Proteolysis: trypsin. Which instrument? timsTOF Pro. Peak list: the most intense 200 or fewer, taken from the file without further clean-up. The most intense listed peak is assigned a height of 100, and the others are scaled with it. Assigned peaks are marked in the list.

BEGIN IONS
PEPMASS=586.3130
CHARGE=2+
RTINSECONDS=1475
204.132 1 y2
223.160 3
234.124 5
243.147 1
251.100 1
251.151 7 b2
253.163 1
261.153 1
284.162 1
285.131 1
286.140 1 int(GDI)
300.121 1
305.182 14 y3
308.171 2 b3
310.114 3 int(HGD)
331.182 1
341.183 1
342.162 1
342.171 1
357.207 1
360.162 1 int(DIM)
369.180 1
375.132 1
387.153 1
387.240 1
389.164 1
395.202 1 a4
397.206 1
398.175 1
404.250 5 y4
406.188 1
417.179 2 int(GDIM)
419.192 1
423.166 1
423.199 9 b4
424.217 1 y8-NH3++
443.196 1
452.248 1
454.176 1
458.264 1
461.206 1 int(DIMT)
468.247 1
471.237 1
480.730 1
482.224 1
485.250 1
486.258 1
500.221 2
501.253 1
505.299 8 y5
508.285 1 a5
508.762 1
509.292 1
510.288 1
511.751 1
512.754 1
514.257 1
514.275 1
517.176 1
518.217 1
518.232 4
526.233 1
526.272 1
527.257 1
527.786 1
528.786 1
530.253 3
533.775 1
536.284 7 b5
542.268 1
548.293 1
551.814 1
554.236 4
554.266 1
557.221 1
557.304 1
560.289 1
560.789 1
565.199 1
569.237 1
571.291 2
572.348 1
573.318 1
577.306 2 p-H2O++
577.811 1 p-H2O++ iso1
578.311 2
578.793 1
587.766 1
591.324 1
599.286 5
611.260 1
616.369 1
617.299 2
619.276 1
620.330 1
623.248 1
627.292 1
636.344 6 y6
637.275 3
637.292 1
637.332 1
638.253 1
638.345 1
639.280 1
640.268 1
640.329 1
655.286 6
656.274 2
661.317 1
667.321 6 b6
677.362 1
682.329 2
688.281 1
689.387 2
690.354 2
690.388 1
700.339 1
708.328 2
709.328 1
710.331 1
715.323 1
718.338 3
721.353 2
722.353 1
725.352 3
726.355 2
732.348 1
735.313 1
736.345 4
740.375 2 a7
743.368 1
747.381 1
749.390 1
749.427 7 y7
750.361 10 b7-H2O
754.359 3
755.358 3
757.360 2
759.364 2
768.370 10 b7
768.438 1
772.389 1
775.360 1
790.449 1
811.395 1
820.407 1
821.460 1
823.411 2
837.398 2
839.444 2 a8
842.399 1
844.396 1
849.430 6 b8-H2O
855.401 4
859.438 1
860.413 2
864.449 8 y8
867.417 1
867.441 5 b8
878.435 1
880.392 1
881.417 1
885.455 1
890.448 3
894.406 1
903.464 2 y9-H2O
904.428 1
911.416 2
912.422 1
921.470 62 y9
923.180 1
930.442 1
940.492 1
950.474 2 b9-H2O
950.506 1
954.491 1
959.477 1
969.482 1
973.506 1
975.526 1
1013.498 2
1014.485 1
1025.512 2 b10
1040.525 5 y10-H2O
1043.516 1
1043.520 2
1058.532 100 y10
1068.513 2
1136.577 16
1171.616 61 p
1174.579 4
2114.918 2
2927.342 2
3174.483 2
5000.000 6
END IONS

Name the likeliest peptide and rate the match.
1. IHGDIMTVTGK, 0.99

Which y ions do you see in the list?
y2, y3, y4, y5, y6, y7, y8, y9 and y10.